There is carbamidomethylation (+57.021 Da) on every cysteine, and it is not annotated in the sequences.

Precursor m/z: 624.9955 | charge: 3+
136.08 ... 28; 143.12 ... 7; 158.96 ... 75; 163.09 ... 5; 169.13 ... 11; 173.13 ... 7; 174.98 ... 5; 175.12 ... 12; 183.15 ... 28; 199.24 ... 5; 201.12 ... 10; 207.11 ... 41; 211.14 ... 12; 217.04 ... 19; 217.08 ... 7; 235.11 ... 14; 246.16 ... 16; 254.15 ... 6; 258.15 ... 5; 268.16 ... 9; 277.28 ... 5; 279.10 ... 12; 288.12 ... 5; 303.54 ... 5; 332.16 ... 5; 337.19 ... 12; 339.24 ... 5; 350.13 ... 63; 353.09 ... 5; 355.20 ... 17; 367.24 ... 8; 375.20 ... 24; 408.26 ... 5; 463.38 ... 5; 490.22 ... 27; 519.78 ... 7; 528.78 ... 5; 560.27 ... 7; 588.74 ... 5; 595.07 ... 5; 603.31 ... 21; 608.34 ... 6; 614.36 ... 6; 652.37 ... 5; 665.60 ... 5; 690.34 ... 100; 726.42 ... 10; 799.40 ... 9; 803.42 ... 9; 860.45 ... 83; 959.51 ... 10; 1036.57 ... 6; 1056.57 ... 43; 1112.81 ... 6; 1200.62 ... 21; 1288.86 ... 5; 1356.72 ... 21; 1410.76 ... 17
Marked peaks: {"690.34": "y6", "860.45": "y8", "350.13": "b3", "1056.57": "y10", "207.11": "a2", "183.15": "int. LP-28", "136.08": "immonium Y", "490.22": "y4", "375.20": "y3", "1200.62": "y12", "603.31": "y5", "1410.76": "y14", "355.20": "int. PIGS", "246.16": "y2", "235.11": "b2", "175.12": "y1", "279.10": "int. YD", "211.14": "int. LP", "201.12": "int. IS", "959.51": "y9", "803.42": "y7", "268.16": "int. PIG", "799.40": "b8-18", "367.24": "int. PVGI", "173.13": "int. IS-28", "560.27": "b5", "519.78": "y10-18(2+)", "254.15": "int. PVG", "528.78": "y10(2+)", "258.15": "int. IGS"}
ID: AYDLPIGSPVGISIDEAR [99%]
Elemental formula: C83H133N21O28
Monoisotopic mass: 1871.9629 Da
Precursor mass error: +0.9 ppm
Intensity explained: 72%
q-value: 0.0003
Observed mass: 1871.965 Da

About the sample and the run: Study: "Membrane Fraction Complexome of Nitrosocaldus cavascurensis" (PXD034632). In terms of species, the sample is from Candidatus Nitrosocaldus cavascurensis. Conditions of this sample: material: cell membrane fraction; medium: freshwater medium with 1 mM ammonium chloride and 1 mM pyruvate; setting: bioreactor batch culture at 68 °C, pH 7.0; extract: n-dodecyl-beta-D-maltoside solubilized membrane proteins, blue-native PAGE gel bands. The protein sample was treated with trypsin for digestion. Recorded on Q Exactive HF. Fragments with a clear isotope pattern were recalculated as singly charged ions.